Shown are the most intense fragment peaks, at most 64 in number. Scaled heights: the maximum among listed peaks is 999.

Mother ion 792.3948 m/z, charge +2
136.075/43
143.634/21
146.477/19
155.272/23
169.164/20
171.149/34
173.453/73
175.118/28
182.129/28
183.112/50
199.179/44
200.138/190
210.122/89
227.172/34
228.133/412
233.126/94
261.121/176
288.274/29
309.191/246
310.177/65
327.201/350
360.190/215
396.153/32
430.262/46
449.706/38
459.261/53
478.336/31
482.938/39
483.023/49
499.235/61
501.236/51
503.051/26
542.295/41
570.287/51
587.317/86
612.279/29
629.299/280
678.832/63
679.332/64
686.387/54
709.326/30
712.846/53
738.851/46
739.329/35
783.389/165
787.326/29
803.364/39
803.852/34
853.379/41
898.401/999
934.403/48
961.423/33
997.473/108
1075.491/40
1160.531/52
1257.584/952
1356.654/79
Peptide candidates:
- QVVPYVPGDQPGGDR (99%)
PTMs: none | Molecular formula: C69H106N20O23 | Monoisotopic mass: 1582.7740 Da | Share of listed intensity explained: 83% | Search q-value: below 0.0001 | From protein: Histidinol-phosphate aminotransferase (hisC, A0ABV1DFH5) | Position in protein: 10-24 | Species: Enterocloster hominis
Identified fragments: 136.075: Imm-Y, 175.118: y1+, 200.138: a2+, 210.122: b2-H2O+, 228.133: b2+, 233.126: int PY-CO, 261.121: int PY, 309.191: b3-H2O+, 310.177: b3-NH3+, 327.201: b3+, 360.190: int VPY, 449.706: y9++, 459.261: int VVPY, 499.235: y10++, 501.236: y5+, 570.287: b5-NH3+, 587.317: b5+, 612.279: y6-NH3+, 629.299: y6+, 678.832: y13++, 679.332: y13++ isotope, 686.387: b6+, 783.389: precursor-H2O++, 898.401: y9+, 997.473: y10+, 1160.531: y11+, 1257.584: y12+, 1356.654: y13+

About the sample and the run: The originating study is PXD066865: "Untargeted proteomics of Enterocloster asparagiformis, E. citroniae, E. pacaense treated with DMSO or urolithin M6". Experimental condition: material: cell lysate; treatment: vehicle (DMSO); time: 4 h. The proteins underwent trypsin digestion. MS used: Orbitrap Fusion.